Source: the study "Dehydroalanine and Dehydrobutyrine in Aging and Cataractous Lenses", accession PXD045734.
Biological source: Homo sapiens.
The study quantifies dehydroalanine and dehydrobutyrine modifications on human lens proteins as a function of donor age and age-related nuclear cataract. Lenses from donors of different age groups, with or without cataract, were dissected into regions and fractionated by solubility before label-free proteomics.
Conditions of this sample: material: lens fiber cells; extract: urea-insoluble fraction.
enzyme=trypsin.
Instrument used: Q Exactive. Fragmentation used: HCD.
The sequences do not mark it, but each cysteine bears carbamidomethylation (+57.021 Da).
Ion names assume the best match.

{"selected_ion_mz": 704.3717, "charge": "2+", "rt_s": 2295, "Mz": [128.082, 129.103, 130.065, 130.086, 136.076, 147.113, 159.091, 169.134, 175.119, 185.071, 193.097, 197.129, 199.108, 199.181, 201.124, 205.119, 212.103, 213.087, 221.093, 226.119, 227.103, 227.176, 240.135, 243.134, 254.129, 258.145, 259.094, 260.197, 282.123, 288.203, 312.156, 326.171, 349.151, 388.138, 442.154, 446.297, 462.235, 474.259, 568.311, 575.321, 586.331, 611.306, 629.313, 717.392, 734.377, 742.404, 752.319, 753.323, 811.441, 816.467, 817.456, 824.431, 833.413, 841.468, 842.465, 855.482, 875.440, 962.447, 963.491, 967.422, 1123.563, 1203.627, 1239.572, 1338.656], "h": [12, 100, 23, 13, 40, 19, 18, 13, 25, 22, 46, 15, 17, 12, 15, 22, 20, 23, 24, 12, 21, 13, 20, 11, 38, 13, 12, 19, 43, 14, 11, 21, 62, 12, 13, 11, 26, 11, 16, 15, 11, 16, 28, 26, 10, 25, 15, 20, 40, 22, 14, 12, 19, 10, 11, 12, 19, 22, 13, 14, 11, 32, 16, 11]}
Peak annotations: 136.076 immonium Y; 193.097 a2; 205.119 y2; 221.093 b2; 349.151 b3; 388.138 internal EEE; 446.297 y4; 462.235 b4; 575.321 b5; 833.413 b7; 962.447 b8; 1203.627 b10
Rank 1: GYQLLEEEKIVS
Match confidence: confident, 99%
Intensity explained: 25%
Bond coverage: 7 of 11
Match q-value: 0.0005
Protein match: Gap junction alpha-8 protein (GJA8, P48165)
Residues: 265-276
Precursor neutral mass: 1406.729 Da
Termini: one end was not made by the enzyme